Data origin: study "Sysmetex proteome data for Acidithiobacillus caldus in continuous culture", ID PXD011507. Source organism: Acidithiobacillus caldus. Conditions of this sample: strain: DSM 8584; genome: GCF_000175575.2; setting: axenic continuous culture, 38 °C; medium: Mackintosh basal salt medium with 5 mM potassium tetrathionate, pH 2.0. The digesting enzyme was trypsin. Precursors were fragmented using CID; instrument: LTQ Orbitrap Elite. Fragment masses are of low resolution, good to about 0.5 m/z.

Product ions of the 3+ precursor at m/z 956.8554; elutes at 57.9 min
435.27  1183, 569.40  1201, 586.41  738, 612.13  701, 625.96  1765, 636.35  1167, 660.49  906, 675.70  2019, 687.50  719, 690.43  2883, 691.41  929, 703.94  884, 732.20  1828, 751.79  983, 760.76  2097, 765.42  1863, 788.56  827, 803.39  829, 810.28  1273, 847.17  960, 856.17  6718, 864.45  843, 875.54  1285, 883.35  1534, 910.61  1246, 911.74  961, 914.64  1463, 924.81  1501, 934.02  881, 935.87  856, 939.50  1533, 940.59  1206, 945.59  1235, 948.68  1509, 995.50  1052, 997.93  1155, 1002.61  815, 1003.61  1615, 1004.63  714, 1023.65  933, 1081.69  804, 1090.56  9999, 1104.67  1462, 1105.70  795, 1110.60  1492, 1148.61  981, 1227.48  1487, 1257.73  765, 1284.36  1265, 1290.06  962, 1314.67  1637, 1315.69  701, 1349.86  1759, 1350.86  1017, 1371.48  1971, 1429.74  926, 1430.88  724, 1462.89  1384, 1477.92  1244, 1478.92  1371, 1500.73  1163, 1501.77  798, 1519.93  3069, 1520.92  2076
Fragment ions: 1090.56 = y20^2+; 856.17 = b24^3+; 1519.93 = y14; 690.43 = b6; 760.76 = y14^2+; 1520.92 = y14 isotope; 675.70 = b12^2+; 732.20 = y13^2+; 625.96 = b11^2+; 1349.86 = b12; 1003.61 = y9; 883.35 = b16^2+; 1227.48 = b23^2+; 1104.67 = y10; 1462.89 = y13; 875.54 = y8; 810.28 = y15^2+; 569.40 = y5-NH3 or b10^2+; 997.93 = b18^2+; 1350.86 = b12 isotope; 1023.65 = b9; 691.41 = b6 isotope; 703.94 = b13^2+; 788.56 = y7; 1105.70 = y10 isotope; 586.41 = y5; 687.50 = y6; 1004.63 = y9 isotope
Plausible peptides: {"KYVEAVPHVNLVGPNFTQSTTGIIQR": 0.99}
Modifications: none; Error: +5.2 ppm; Matched intensity: 57%; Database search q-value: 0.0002; Protein's organism: Acidithiobacillus caldus; Observed mass: 2867.544 Da